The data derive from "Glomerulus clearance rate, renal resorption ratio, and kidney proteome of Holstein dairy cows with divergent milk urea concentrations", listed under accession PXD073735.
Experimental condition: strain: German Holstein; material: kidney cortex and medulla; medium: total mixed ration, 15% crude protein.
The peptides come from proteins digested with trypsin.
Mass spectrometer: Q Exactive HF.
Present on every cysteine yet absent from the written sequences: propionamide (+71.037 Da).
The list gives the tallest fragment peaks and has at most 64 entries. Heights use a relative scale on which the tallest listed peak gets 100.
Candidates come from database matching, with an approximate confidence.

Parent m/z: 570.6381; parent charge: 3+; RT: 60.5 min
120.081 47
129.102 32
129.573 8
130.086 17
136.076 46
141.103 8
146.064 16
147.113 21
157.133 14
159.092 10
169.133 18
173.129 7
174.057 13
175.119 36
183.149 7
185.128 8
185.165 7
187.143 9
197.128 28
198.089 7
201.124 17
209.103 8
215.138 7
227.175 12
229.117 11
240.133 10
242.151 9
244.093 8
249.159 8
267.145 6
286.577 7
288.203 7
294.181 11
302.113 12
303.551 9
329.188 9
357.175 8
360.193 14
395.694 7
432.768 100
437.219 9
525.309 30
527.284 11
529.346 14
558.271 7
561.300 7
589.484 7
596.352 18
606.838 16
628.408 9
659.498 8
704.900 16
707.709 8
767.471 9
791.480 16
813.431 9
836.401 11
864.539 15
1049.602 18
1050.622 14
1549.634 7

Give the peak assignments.
136.08 Y immonium | 146.06 a1 | 174.06 b1 | 175.12 y1 | 288.20 y2 | 302.11 b2 | 360.19 internal PVY | 525.31 y9^2+ | 596.35 y5 | 606.84 y10^2+ | 704.90 y12^2+ | 1049.60 y9

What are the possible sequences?
(ac)-MQPVYPEVKPNPLR
How sure: high, 99%
Close rivals: n/a

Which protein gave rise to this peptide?
Multidrug resistance-associated protein 4 (LOC515333, G3MW12), residues 1 to 14.

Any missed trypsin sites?
No missed sites.

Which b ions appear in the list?
b1 and b2.